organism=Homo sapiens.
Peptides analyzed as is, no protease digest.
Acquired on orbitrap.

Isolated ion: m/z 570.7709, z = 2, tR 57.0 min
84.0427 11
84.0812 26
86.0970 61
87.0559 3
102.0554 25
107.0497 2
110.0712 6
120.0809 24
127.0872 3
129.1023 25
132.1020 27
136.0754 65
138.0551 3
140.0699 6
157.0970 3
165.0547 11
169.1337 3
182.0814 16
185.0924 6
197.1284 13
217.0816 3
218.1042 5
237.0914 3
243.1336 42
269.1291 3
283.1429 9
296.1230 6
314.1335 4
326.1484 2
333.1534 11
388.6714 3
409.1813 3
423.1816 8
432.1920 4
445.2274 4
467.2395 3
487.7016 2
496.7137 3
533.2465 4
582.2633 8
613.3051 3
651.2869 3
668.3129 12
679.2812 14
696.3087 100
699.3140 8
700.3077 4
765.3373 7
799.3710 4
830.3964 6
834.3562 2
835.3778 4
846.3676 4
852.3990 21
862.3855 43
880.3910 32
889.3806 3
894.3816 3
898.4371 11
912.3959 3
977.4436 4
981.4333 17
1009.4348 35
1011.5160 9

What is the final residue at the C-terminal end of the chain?
Leucine or isoleucine (L/I)

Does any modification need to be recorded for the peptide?
No reportable modification.

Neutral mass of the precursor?
The expression (m/z − 1.00728) × 2 evaluates to 1139.527 Da.

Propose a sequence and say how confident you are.
- YFRDNPSEL (prob. 99%)

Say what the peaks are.
| m/z | ion |
|---|---|
| 84.0427 | immonium E-H2O |
| 86.0970 | immonium L/I |
| 87.0559 | immonium N |
| 102.0554 | immonium E |
| 120.0809 | immonium F |
| 132.1020 | y1+ |
| 136.0754 | immonium Y |
| 157.0970 | internal PS-CO |
| 185.0924 | internal PS |
| 217.0816 | internal SE |
| 243.1336 | y2-H2O+ |
| 283.1429 | a2+ |
| 296.1230 | internal PSE-H2O |
| 314.1335 | internal PSE |
| 388.6714 | b6-NH3++ |
| 445.2274 | y4+ |
| 467.2395 | b3+ |
| 533.2465 | internal FRDN |
| 582.2633 | b4+ |
| 668.3129 | a5+ |
| 679.2812 | b5-NH3+ |
| 696.3087 | b5+ |
| 830.3964 | y7+ |
| 852.3990 | a7+ |
| 862.3855 | b7-H2O+ |
| 880.3910 | b7+ |
| 981.4333 | a8+ |
| 1009.4348 | b8+ |

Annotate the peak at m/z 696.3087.
That peak, m/z 696.3087, is b5+: the first 5 residues (YFRDN), charge 1+.

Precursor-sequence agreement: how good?
A theoretical m/z of 570.7696 puts the error at +2.2 ppm.

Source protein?
Actin-related protein 6 (ACTR6, Q9GZN1), residues 135 to 143.